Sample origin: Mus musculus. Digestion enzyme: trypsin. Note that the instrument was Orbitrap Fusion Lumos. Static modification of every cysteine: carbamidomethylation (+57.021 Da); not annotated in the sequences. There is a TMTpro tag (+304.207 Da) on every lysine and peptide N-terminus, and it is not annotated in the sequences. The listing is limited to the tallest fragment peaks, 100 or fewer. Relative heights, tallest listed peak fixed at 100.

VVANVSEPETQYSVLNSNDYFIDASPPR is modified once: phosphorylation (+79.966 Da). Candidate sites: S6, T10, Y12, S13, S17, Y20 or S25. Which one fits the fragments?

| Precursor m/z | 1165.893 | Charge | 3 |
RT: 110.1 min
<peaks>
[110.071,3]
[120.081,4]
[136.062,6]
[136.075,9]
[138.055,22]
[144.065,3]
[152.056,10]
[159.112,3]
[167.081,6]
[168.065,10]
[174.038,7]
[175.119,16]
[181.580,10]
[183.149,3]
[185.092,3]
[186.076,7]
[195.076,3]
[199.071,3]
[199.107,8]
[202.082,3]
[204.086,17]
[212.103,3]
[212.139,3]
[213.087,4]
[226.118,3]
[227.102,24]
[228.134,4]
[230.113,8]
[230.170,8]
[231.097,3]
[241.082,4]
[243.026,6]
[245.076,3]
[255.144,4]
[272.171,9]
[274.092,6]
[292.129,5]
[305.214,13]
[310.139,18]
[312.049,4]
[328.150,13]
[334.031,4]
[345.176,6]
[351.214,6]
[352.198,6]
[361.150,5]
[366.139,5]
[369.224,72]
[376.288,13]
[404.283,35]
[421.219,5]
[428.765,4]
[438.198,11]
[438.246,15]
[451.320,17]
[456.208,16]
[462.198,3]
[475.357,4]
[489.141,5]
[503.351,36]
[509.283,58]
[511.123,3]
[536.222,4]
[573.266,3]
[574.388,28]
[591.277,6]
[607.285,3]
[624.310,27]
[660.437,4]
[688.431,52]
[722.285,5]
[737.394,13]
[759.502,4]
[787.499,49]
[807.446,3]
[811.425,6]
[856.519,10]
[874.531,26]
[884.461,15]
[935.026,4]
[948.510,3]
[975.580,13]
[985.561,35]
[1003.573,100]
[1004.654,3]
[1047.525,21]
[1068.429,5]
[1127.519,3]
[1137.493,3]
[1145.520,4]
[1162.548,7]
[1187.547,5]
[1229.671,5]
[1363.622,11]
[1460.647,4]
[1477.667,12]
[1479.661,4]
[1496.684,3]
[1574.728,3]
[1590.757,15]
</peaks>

Site = S25; peptide = VVANVSEPETQYSVLNSNDYFIDAS(+79.97)PPR. y4 at 536.222 and y6 at 722.285 can be explained by S25 but not by Y20. Supporting ion data: y4 at 536.222 and y6 at 722.285. Fit: S25, not S17. There is a fit between y4 at 536.222 and y6 at 722.285 and S25, and none between y4 at 536.222 and y6 at 722.285 and S13.

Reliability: very strong, 99%
Labelled peaks: 120.08 [imm(F)]; 136.08 [imm(Y)]; 175.12 [y1]; 199.11 [internal EP-CO]; 202.08 [internal NS]; 212.10 [internal TQ-H2O]; 213.09 [internal ET-H2O]; 227.10 [internal EP]; 228.13 [internal LN]; 230.11 [internal TQ]; 231.10 [internal ET]; 255.14 [y2-NH3]; 272.17 [y2]; 292.13 [internal QY]; 305.21 [cleaved tag]; 310.14 [internal PET-H2O]; 328.15 [internal PET]; 351.21 [y3-H2O]; 352.20 [y3-NH3]; 369.22 [y3]; 376.29 [a1]; 404.28 [b1]; 438.25 [y4-H3PO4]; 456.21 [internal PETQ]; 475.36 [a2]; 503.35 [b2]; 509.28 [y5-H3PO4]; 536.22 [y4]; 574.39 [b3]; 624.31 [y6-H3PO4]; 660.44 [a4]; 688.43 [b4]; 722.29 [y6]; 737.39 [y7-H3PO4]; 759.50 [a5]; 787.50 [b5]; 856.52 [b6-H2O]; 874.53 [b6]; 884.46 [y8-H3PO4]; 975.58 [a7]; 985.56 [b7-H2O]; 1003.57 [b7]; 1047.53 [y9-H3PO4]; 1162.55 [y10-H3PO4]; 1229.67 [b9]; 1363.62 [y12-H3PO4]; 1477.67 [y13-H3PO4]; 1590.76 [y14-H3PO4]